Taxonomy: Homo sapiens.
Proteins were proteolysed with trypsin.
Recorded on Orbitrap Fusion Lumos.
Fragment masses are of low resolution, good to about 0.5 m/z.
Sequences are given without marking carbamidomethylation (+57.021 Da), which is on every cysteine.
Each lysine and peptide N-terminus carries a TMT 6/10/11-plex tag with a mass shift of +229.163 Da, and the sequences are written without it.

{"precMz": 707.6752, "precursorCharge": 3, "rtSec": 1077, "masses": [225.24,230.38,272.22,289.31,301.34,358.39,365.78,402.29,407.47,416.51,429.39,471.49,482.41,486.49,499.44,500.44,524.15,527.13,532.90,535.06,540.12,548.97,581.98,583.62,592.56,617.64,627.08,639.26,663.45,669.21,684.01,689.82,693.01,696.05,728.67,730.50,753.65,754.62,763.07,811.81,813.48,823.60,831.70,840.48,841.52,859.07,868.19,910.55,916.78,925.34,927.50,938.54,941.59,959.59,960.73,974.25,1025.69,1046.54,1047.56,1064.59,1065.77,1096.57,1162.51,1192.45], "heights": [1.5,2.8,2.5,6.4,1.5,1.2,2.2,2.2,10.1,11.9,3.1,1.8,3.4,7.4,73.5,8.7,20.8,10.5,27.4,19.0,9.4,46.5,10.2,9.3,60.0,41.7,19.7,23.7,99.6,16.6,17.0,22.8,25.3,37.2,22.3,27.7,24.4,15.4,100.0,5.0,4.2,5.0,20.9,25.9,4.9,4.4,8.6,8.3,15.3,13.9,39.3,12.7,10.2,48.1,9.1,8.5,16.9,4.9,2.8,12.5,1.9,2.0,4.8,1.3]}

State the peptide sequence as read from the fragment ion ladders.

Precursor m/z = 707.6752, charge = 3+, neutral mass = 2120.004 Da.

Starting from water plus a proton (19.018), the y series reads from the C-terminus:
y2 289.31: +270.29 = a mass that would fit N + R
y3 402.29: +112.98 = L/I
y4 499.44: +97.15 = P
y? 938.54: +439.10 = unidentified residues
y? 1025.69: +87.15 = S
y? 1162.51: +136.82 = H
Last y -> MH+ (whole peptide): 958.50 = unidentified residues

b series, N-terminal residue first, counted from a proton (1.007):
b1 301.34: +300.33 = A with the terminal +229.16
b2 358.39: +57.05 = G
b3 429.39: +71.00 = A
b4 486.49: +57.10 = G
b5 617.64: +131.15 = M
b6 730.50: +112.86 = L/I
b7 831.70: +101.20 = T
b8 959.59: +127.89 = Q
b9 1096.57: +136.98 = H

So far the sequence reads AGAGMLTQHS[439.10]PL[270.29], with masses in place of the unread parts. Any L could be I.

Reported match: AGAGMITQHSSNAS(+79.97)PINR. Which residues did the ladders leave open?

SNAS(+79.97) accounts for the 439.10 gap (calc. 439.110).
NR accounts for the 270.29 gap (calc. 270.144).
Peptide mass: 2120.004 Da (calculated).

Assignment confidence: 0.99
Fragment ions:
ion	m/z
y2-NH3	272.22
y2	289.31
b1	301.34
b2	358.39
y3	402.29
b7(2+)	416.51
b3	429.39
y4-NH3	482.41
b4	486.49
y4	499.44
y4 iso1	500.44
b9-H2O(2+) or y14-H2O(3+)	540.12
b9(2+)	548.97
y10(2+)	581.98
b10-H2O(2+)	583.62
b10(2+)	592.56
b5	617.64
b11-H2O(2+)	627.08
b12-H2O(2+)	684.01
b12(2+)	693.01
b13(2+)	728.67
b6	730.50
b14-H3PO4(2+)	763.07
b15-H3PO4(2+)	811.81
b7-H2O	813.48
b7	831.70
y8-H3PO4	840.48
y8-H3PO4 iso1	841.52
b16-H3PO4(2+)	868.19
b17-H3PO4(2+)	925.34
y8	938.54
b8-H2O	941.59
b8	959.59
b8 iso1	960.73
b17(2+)	974.25
y9	1025.69
y10-H3PO4	1064.59
y10-H3PO4 iso1	1065.77
b9	1096.57
y10	1162.51